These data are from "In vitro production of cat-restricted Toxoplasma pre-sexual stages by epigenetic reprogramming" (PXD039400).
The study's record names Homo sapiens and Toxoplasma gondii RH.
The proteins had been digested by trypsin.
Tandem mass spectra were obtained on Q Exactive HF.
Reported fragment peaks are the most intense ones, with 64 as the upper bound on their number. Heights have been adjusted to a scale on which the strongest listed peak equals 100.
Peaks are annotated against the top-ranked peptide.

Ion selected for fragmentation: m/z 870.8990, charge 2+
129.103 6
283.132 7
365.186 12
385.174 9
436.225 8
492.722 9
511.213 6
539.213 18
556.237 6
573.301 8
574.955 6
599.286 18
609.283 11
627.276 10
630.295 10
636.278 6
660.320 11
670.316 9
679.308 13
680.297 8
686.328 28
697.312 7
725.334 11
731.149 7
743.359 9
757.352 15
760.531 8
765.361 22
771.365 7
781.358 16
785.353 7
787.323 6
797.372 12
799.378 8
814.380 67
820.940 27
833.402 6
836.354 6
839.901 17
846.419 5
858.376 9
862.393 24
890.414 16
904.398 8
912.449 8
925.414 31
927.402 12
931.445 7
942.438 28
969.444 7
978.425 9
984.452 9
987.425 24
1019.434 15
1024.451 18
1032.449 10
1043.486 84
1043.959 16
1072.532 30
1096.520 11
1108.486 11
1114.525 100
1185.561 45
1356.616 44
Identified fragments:
129.103: y1-H2O
365.186: y3
385.174: b4
436.225: y4
539.213: b6-NH3
556.237: b6
599.286: y5
627.276: b7
680.297: b8-H2O
686.328: y6
757.352: y7
781.358: b9-H2O
814.380: y8
862.393: precursor-NH3++
925.414: y9-NH3
942.438: y9
984.452: b11
1043.486: y10
1096.520: y11-H2O
1114.525: y11
1185.561: y12
1356.616: y14
Best match: PSAEGNAATQGASYASMK - secure, 99%
Modified residues: none; Calculated monoisotopic mass: 1739.7785 Da; Neutral mass: 1739.783 Da